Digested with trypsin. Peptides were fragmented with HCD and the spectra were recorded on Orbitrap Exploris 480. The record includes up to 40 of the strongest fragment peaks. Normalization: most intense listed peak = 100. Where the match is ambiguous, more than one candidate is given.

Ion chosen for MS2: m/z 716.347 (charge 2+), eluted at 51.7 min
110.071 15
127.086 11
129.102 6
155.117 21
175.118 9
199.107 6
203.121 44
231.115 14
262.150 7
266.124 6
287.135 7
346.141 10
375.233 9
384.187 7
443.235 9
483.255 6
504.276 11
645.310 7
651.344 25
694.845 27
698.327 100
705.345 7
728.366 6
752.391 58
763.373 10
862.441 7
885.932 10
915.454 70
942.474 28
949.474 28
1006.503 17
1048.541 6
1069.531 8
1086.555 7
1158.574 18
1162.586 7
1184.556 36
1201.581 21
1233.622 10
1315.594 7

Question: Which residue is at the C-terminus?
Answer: Arginine, symbol R.

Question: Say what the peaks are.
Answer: 175.12 (y1), 203.12 (a2), 231.12 (b2), 262.15 (y2), 287.14 (internal DK(+43.01)), 346.14 (b3), 375.23 (y3), 504.28 (y4), 651.34 (y5), 752.39 (y6), 915.45 (y7), 1069.53 (y8-NH3), 1086.56 (y8), 1184.56 (y9-NH3), 1201.58 (y9), 1315.59 (y10-NH3)

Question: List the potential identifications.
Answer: VMDK(+43.01)YTFELSR (probable, 90%)

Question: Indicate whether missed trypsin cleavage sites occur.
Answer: No missed cleavages.

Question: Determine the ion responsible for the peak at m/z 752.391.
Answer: Ion y6 is the peak at m/z 752.391: the last 6 residues (TFELSR), charge 1+.

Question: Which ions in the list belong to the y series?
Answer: y1, y2, y3, y4, y5, y6, y7, y8 and y9.

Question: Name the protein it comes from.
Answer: Vitamin D-binding protein (GC, P02774), residues 342 to 352.